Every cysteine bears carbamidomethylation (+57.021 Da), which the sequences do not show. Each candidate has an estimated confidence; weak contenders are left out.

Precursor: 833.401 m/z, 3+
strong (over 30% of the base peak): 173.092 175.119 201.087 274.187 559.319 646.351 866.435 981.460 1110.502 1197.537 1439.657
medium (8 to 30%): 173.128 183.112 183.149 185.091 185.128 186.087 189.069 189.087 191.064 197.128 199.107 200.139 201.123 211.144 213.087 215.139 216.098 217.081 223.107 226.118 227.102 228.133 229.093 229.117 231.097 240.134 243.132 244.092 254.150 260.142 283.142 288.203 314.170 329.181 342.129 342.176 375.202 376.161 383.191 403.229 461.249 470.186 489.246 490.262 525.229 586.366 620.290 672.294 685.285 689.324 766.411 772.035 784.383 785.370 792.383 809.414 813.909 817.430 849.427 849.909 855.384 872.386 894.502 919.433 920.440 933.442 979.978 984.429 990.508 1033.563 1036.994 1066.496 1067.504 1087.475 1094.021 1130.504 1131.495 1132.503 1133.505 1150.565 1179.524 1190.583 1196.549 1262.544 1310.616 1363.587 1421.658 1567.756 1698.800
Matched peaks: y1+ 175.119; b2+ 185.091; a3+ 254.150; y4+ 490.262; y6+ 766.411; y20+++ 772.035; y14++ 813.909; y15-CH4SO++ 817.430; y15++ 849.427; y7+ 894.502
Best match: (ac)-AAPEDQFAGM(ox)SAQELKYLTVDR 90%
Mods: acetylation on the N-terminus and oxidation on M10 | Formula: C108H168N28O38S | Intensity explained: 9% | Bond coverage: 7 of 21 | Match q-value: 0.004 | Protein: Non-muscle myosin II heavy chain (Q8SWQ7) | Measured neutral mass: 2497.181 Da | Order not fixed by the main ion series: A1-A2, P3-F7, G9-L15, Y17-L18, T19-D21

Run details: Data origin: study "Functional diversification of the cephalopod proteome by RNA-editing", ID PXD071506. The study's record names Homo sapiens and Doryteuthis pealeii. The protease used was trypsin. Instrument: Orbitrap Exploris 480, HCD.